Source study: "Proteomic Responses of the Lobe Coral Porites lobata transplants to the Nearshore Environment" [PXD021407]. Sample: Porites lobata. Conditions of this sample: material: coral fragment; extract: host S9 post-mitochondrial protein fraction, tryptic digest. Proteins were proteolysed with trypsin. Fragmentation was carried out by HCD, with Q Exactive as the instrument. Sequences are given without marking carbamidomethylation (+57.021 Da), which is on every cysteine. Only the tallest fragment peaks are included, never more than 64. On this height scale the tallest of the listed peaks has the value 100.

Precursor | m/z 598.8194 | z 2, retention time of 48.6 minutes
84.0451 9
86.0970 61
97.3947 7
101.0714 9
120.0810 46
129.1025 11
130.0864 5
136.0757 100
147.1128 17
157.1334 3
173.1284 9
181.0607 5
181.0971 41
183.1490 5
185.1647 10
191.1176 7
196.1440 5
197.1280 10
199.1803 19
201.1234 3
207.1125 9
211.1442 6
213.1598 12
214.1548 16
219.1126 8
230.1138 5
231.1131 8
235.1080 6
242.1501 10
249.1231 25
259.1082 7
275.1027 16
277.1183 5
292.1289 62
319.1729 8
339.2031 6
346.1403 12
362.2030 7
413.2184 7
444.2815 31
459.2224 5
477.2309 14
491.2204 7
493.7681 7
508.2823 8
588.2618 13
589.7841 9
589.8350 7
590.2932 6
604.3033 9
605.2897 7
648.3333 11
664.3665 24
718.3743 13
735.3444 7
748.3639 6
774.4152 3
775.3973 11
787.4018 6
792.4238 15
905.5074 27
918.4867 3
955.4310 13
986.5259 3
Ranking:
* YQIQGYPSIK, 0.99
Mods: none | Species: Porites lobata | Residues the ladder does not order: Y1-Q2, P7-I9
Assignments:
- 84.0451: imm Q-17
- 86.0970: imm L/I
- 101.0714: imm Q
- 129.1025: y1-18
- 130.0864: y1-17
- 136.0757: imm Y
- 147.1128: y1
- 173.1284: int SI-28
- 201.1234: int SI
- 214.1548: int QI-28
- 242.1501: int QI
- 275.1027: b2-17
- 292.1289: b2
- 444.2815: y4
- 508.2823: y9-18^2+
- 590.2932: b5
- 664.3665: y6
- 735.3444: b6-18
- 774.4152: y7-18
- 775.3973: y7-17
- 792.4238: y7
- 905.5074: y8